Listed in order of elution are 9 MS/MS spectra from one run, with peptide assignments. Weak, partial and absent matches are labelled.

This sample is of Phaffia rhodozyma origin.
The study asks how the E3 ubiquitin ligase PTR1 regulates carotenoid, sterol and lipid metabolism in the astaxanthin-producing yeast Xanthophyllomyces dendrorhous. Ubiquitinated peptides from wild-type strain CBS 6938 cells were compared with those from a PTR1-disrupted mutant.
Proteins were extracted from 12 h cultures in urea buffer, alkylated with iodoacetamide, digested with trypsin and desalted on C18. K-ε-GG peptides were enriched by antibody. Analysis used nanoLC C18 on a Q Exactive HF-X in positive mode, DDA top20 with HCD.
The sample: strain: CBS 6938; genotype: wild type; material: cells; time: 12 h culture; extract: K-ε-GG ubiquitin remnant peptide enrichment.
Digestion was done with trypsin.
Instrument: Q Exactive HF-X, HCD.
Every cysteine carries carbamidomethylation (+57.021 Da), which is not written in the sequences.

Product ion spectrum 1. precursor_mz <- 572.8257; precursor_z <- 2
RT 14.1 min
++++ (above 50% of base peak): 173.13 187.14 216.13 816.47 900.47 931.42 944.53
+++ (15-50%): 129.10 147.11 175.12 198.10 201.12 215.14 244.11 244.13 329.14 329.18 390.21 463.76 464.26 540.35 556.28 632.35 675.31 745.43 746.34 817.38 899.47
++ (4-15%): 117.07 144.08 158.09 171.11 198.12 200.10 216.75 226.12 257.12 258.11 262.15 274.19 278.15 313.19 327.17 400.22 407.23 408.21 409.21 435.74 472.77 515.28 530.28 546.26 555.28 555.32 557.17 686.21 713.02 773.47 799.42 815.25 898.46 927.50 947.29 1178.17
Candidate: TVQALK[GG]QSR [0.99]
Chemical formula: C47H85N17O16; Bond coverage: 7 of 8; Species: Phaffia rhodozyma; Measured neutral mass: 1143.637 Da
Peak identities: y(1)-17 (158.09); a(2) (173.13); y(1) (175.12); b(2) (201.12); y(2) (262.15); int. QAL (313.19); b(3) (329.18); y(3) (390.21); b(4) (400.22); y(7)-18(2+) (463.76); y(7)-17(2+) (464.26); y(7)(2+) (472.77); int. QALK[GG] (555.32); y(4) (632.35); y(5) (745.43); y(6) (816.47); y(7)-17 (927.50); y(7) (944.53)
Probable second peptide in the scan: TINAAEQGGER, 2+, precursor 573.28. Ions: b(2) (215.14); y(5) (546.26); y(6) (675.31); y(7) (746.34); y(8) (817.38); y(9) (931.42)

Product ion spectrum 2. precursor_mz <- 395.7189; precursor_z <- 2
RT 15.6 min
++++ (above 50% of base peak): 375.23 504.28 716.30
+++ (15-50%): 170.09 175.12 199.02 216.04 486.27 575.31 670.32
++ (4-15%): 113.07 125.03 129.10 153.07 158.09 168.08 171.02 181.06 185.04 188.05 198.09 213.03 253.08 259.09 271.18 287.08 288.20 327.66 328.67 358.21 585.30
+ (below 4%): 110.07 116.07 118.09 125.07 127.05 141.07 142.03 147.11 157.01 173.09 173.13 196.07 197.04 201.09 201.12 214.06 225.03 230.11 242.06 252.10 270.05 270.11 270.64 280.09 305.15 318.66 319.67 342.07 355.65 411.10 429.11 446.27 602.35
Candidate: STNVLEK [0.80]
Measured neutral mass: 789.423 Da
Peak identities: y(1)-18 (129.10); y(1) (147.11); y(5) (602.35)

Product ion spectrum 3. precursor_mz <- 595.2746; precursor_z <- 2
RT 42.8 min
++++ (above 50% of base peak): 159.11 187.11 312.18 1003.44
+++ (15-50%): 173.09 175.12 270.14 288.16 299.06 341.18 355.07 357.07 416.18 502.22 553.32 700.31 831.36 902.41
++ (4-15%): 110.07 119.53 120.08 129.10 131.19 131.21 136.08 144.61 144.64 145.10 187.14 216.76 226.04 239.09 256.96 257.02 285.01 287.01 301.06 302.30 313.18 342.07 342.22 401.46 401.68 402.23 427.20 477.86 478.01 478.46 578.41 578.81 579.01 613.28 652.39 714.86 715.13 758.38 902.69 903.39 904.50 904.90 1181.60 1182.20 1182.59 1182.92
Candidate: SVTAMSWDHR [0.99]
Chemical formula: C50H76N16O16S; Bond coverage: 8 of 9; Species: Phaffia rhodozyma; Measured neutral mass: 1188.535 Da
Peak identities: immonium H (110.07); int. TA-28 (145.10); a(2) (159.11); int. TA (173.09); y(1) (175.12); b(2) (187.11); b(3)-18 (270.14); b(3) (288.16); y(2) (312.18); b(4)-18 (341.18); y(6)(2+) (416.18); y(3) (427.20); y(8)(2+) (502.22); y(4) (613.28); y(5) (700.31); y(6) (831.36); y(8) (1003.44)

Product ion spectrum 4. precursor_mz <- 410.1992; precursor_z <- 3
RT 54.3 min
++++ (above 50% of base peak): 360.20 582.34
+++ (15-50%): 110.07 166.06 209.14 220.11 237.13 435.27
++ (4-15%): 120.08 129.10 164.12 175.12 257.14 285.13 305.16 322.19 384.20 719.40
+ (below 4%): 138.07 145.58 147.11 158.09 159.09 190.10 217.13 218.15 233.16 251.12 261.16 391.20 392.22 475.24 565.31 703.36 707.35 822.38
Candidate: MFKDPNMFAK [0.90]
Chemical formula: C56H85N13O14S2; Bond coverage: 4 of 9; Species: Phaffia rhodozyma; Measured neutral mass: 1227.576 Da
Peak identities: immonium F (120.08); y(1)-18 (129.10); y(1) (147.11); y(2) (218.15); a(2) (251.12); y(6) (707.35); y(7) (822.38)

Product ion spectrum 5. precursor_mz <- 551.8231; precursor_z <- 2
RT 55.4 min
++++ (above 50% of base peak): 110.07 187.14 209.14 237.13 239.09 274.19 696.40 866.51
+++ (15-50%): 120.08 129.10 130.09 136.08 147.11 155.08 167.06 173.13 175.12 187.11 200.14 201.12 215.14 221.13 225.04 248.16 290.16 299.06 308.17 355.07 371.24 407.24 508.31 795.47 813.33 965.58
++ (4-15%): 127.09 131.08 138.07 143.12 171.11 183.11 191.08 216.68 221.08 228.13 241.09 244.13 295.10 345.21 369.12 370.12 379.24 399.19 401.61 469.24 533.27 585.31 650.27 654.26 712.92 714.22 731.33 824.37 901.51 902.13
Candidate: HVAVPLPDVR [0.99]
Chemical formula: C50H83N15O13; Bond coverage: 6 of 9; Species: Phaffia rhodozyma; Measured neutral mass: 1101.632 Da
Peak identities: immonium H (110.07); int. VA-28 (143.12); int. VA (171.11); y(1) (175.12); a(2) (209.14); b(2) (237.13); y(2) (274.19); b(3)-18 (290.16); b(3) (308.17); a(4) (379.24); b(4) (407.24); y(4)-17 (469.24); y(6) (696.40); y(7) (795.47); y(8) (866.51); y(9) (965.58)

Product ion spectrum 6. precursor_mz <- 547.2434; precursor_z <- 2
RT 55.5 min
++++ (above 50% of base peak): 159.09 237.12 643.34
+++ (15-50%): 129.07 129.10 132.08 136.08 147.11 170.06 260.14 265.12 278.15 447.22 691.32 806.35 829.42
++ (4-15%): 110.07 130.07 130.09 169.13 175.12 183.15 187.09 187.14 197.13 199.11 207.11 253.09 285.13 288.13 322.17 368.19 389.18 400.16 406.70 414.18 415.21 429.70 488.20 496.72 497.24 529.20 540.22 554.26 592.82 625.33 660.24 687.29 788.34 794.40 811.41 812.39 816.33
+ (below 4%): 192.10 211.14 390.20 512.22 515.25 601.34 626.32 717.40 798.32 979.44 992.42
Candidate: TWDHFEMK [0.99]
Chemical formula: C50H68N12O14S; Bond coverage: 7 of 7; Species: Phaffia rhodozyma; Measured neutral mass: 1092.472 Da
Peak identities: immonium H (110.07); y(1)-18 (129.10); y(1)-17 (130.09); y(1) (147.11); immonium W (159.09); a(2) (260.14); y(2) (278.15); b(2) (288.13); y(3)-18 (389.18); int. DHF (400.16); int. HFE (414.18); y(7)-17(2+) (488.20); y(7)(2+) (496.72); a(4) (512.22); int. DHFE (529.20); b(4) (540.22); y(4) (554.26); b(5) (687.29); y(5) (691.32); y(6)-18 (788.34); b(6)-18 (798.32); y(6) (806.35); b(6) (816.33); y(7) (992.42)
Probable second peptide in the scan: TYWPVGNEK, 2+, precursor 547.27. Ions: b(2) (265.12); y(3) (390.20); y(4) (447.22); y(6) (643.34); y(7) (829.42)

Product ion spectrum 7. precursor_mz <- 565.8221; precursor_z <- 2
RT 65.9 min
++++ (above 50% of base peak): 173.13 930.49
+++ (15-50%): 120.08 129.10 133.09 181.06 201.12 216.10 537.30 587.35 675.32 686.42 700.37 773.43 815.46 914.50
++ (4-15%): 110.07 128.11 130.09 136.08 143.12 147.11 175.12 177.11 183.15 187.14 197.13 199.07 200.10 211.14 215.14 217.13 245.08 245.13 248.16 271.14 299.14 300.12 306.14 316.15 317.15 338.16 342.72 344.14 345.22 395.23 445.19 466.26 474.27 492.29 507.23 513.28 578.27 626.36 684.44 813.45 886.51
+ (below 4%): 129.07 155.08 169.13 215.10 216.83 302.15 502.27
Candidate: FPIFIHTQK [0.90]
Chemical formula: C56H83N13O12; Bond coverage: 6 of 8; Species: Phaffia rhodozyma; Measured neutral mass: 1129.630 Da
Peak identities: immonium H (110.07); immonium F (120.08); y(1)-18 (129.10); y(1)-17 (130.09); y(1) (147.11); a(2) (217.13); b(2) (245.13); y(8)(2+) (492.29); y(4) (513.28); y(5) (626.36); y(6) (773.43); y(7) (886.51)
Probable second peptide in the scan: TVDEVIEAVR, 2+, precursor 565.81. Ions: y(1) (175.12); b(2) (201.12); b(3) (316.15); y(3) (345.22); b(4) (445.19); y(4) (474.27); y(5) (587.35); y(6) (686.42); y(7) (815.46); y(8) (930.49)

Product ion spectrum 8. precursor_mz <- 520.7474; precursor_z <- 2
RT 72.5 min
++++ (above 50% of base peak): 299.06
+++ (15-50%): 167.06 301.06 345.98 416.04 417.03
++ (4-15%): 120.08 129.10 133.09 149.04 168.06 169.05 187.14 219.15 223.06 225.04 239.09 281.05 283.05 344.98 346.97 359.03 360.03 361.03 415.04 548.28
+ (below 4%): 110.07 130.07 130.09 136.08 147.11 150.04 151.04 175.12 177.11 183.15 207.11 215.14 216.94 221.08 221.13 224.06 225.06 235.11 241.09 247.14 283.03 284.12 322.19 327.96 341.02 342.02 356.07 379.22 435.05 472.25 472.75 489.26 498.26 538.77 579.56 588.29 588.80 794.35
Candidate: FVMDPEFR [0.90]
Chemical formula: C48H69N11O13S; Bond coverage: 4 of 7; Species: Phaffia rhodozyma; Measured neutral mass: 1039.480 Da
Peak identities: immonium F (120.08); y(1) (175.12); a(2) (219.15); b(2) (247.14); y(2) (322.19); y(4) (548.28); y(6) (794.35)

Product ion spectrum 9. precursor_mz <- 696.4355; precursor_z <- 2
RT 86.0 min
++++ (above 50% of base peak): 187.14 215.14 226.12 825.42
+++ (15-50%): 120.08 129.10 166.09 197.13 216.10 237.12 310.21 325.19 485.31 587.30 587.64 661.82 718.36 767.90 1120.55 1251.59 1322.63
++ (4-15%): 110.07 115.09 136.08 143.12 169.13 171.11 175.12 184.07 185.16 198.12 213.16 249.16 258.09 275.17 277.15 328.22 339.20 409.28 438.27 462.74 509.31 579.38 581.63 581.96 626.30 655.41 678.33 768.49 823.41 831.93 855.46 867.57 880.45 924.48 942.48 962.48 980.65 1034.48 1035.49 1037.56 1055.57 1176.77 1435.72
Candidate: SQPVLVLGIPIQK [0.90]
Chemical formula: C65H114N16O17; Bond coverage: 7 of 12; Species: Phaffia rhodozyma; Measured neutral mass: 1390.856 Da
Peak identities: y(1)-18 (129.10); b(2) (216.10); y(2) (275.17); y(4) (485.31); y(6) (655.41); y(7) (768.49); y(8) (867.57); y(9) (980.65); y(11) (1176.77)
Probable second peptide in the scan: TIIPQVLAMGTHPNYLYR, 3+, precursor 696.38. Ions: y(1) (175.12); b(2) (215.14); b(3) (328.22); y(6) (825.42); y(7) (962.48); y(9) (1120.55); y(10) (1251.59); y(11) (1322.63); y(12) (1435.72)